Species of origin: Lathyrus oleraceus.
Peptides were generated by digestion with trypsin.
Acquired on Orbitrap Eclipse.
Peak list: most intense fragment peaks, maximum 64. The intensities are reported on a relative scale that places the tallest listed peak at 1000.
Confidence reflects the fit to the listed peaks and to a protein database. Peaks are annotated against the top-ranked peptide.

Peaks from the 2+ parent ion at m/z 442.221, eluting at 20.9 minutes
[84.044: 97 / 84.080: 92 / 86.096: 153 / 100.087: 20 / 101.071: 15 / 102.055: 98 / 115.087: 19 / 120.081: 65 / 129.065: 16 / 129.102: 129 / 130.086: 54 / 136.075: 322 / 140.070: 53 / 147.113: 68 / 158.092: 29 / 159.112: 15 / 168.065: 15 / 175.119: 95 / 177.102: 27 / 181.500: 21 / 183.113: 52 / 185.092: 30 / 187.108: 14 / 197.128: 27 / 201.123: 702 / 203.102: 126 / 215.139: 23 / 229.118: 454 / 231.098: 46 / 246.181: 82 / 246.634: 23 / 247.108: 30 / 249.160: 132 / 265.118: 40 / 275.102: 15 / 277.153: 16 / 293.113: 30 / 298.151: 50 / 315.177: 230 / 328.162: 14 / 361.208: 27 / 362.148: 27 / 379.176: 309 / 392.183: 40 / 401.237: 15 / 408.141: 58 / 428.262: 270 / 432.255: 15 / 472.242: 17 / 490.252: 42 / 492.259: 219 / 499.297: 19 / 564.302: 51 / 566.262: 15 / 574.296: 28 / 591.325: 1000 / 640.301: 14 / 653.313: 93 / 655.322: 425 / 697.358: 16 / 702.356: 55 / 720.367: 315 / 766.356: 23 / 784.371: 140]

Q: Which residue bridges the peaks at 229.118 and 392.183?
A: Observed difference: 163.065. Matching residue: tyrosine (Y). Residue mass: 163.063.

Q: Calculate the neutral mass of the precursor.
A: In daltons, 882.427, from (m/z − 1.00728) × 2.

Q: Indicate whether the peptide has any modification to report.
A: Yes, it has oxidation on M6.

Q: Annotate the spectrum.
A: y1 +R (175.12); y3 +GM(ox) (379.18); y4 +I (492.26); y4++ (246.63); y5 +Y (655.32); y5++ (328.16); y6 +E (784.37); b2 +VE (229.12); b3 +Y (392.18); y1-NH3 (158.09); y3-CH4SO (315.18); y3-NH3 (362.15); y4-CH4SO (428.26); y5-CH4SO (591.33); y6-CH4SO (720.37); y6-H2O (766.36); a2 (201.12); internal YI-CO (249.16); internal EY-CO (265.12); internal EY-H2O (275.10); internal YI (277.15); internal EY (293.11); immonium E-H2O (84.04); immonium L/I (86.10); immonium E (102.06); immonium Y (136.08)

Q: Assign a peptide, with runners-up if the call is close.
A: {"VEYIGM(ox)R": "99%"}

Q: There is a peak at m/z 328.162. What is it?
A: The peak at m/z 328.162 is assigned to y5++, which represents the last 5 residues (YIGMR), charge 2+.